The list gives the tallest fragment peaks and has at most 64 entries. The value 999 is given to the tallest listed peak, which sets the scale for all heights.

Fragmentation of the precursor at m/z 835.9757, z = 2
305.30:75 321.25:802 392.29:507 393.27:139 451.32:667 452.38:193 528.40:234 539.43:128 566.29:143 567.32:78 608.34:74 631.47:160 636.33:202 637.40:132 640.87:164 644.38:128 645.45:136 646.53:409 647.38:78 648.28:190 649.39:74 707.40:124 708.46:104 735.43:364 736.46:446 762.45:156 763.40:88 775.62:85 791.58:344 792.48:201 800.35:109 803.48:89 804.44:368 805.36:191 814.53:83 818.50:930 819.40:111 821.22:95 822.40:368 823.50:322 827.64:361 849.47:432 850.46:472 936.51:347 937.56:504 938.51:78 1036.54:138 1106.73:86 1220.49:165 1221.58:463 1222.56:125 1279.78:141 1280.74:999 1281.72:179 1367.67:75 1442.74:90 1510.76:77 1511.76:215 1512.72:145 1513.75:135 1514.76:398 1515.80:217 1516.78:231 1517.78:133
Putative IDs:
- (+304.21)-SPFVSPWDK(+304.21), 0.99
Modified residues: a TMTpro tag on the N-terminus and a TMTpro tag on K9; Chemical formula: C67[13C]14H121N13[15N]4O20; Mass error: +2.6 ppm; Matched intensity: 30%; Backbone bonds with an ion: 6 of 8; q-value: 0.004
What each peak is: 451.32 = y1, 566.29 = y2, 849.47 = y4, 936.51 = y5, 1279.78 = y8, 392.29 = b1, 636.33 = b3, 735.43 = b4, 822.40 = b5, 1220.49 = b8, 631.47 = y8-H2O(2+), 804.44 = b5-H2O, 608.34 = a3, 707.40 = a4, 393.27 = b1+i, 452.38 = y1+i, 805.36 = b5-H2O+i

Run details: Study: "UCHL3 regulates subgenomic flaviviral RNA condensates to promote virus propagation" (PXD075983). Sample origin: Homo sapiens. Experimental condition: strain: HEK293; material: streptavidin pulldown of cell lysate; extract: biotinylated proteins (BASU proximity labelling, streptavidin enrichment); mixed conditions: ZIKV sfRNA-BoxB or control RNA motif, Zika virus or mock infection. Protein digestion was performed with trypsin. Fragmentation by CID; spectra measured on Q Exactive HF. Fragment m/z values are accurate only to about 0.5.